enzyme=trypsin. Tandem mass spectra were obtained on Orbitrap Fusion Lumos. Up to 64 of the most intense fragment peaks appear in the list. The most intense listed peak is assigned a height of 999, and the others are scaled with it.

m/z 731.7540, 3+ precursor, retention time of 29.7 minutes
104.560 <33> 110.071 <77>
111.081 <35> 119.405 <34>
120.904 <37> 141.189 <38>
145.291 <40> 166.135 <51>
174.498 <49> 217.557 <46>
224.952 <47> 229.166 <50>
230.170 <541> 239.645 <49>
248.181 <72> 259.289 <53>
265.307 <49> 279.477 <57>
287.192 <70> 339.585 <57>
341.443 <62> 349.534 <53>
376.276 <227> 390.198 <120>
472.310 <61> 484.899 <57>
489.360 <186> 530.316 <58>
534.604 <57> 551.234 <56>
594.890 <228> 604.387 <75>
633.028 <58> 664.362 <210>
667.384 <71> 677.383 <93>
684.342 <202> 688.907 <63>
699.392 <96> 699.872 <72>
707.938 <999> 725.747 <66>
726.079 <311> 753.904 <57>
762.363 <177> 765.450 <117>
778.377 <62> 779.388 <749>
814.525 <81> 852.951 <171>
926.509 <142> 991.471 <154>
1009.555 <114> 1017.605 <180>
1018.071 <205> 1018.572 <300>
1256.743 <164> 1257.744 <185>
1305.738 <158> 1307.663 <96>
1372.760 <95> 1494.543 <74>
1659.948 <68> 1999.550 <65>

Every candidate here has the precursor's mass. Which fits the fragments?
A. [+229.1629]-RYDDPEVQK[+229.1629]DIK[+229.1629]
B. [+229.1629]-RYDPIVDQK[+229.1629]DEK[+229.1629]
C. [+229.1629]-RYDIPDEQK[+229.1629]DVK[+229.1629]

A - [+229.1629]-RYDDPEVQK[+229.1629]DIK[+229.1629].

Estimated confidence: 99%
Peaks accounted for: 230.170 is whole tag, 376.276 is y1, 390.198 is b4^2, 489.360 is y2, 594.890 is y6^2, 604.387 is y3, 664.362 is b3, 707.938 is y8^2, 725.747 is prec-H2O^3, 726.079 is prec-NH3^3, 762.363 is b4-NH3, 765.450 is y9^2, 779.388 is b4, 852.951 is b10^2, 926.509 is int. PEVQK[+229.1629]D